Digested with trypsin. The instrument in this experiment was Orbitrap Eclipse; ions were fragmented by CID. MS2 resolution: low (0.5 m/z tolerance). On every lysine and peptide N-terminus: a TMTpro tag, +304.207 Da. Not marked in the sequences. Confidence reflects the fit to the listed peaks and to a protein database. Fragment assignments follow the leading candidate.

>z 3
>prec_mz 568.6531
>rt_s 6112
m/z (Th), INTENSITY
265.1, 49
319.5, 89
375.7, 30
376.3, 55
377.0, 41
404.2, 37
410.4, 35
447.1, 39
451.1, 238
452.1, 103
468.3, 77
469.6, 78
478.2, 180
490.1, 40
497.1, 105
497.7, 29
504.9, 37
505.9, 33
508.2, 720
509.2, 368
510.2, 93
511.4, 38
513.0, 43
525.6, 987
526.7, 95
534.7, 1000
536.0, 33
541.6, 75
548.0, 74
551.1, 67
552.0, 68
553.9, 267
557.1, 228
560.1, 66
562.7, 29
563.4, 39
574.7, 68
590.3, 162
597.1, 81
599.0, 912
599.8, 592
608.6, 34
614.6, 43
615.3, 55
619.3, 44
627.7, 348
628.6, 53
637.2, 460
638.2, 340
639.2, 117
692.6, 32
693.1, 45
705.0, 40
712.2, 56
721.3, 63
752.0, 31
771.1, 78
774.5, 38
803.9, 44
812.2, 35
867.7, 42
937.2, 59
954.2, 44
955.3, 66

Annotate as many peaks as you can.
319.5 y3^2+; 447.1 b2; 451.1 y1; 478.2 b7^2+; 508.2 y2; 534.7 b8^2+; 590.3 b9-H2O^2+ or b9-NH3^2+; 599.0 b9^2+; 627.7 b10^2+; 637.2 y3; 954.2 b7

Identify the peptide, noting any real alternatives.
AAFGTDSLEGK
Probability correct: 0.99

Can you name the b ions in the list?
b2, b7, b8, b9 and b10.

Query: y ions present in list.
y1, y2 and y3.

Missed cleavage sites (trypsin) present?
It has none.